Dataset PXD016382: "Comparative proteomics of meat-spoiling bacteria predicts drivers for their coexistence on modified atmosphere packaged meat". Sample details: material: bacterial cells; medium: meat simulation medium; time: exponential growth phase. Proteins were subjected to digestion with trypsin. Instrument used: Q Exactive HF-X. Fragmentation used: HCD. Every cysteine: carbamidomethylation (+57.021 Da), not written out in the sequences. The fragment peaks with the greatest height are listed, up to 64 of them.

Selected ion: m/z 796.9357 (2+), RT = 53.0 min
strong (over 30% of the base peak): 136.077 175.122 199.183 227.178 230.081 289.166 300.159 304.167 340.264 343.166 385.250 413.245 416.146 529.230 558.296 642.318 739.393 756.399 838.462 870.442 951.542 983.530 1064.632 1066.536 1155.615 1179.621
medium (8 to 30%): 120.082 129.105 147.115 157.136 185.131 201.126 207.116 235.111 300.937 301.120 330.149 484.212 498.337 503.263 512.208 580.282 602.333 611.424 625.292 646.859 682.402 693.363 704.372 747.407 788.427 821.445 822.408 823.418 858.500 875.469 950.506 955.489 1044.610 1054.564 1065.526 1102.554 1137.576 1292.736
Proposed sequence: NDADLLIVHVVDNR (confident)
Mods: none; Bond coverage: 11 of 13; From protein: Universal stress protein (RAK27_15665, A0AAW9JWV2); Location: 35-48; Taxon: Carnobacterium maltaromaticum; Stretches of unproven order: N1-D2, V11-D12
Peaks accounted for: y1 +R at 175.122; y2 +N at 289.166; y4 +VD at 503.263; y5 +V at 602.333; y6 +H at 739.393; y7 +V at 838.462; y8 +I at 951.542; y9 +L at 1064.632; y11 +DL at 1292.736; y12^2 +A at 682.402; b2 +ND at 230.081; b3 +A at 301.120; b4 +D at 416.146; b5 +L at 529.230; b6 +L at 642.318; y7-NH3 at 821.445; b5-NH3 at 512.208; b6-NH3 at 625.292; precursor-NH3^2 at 788.427; internal ADL at 300.159; internal LLI at 340.264; internal ADLL at 413.245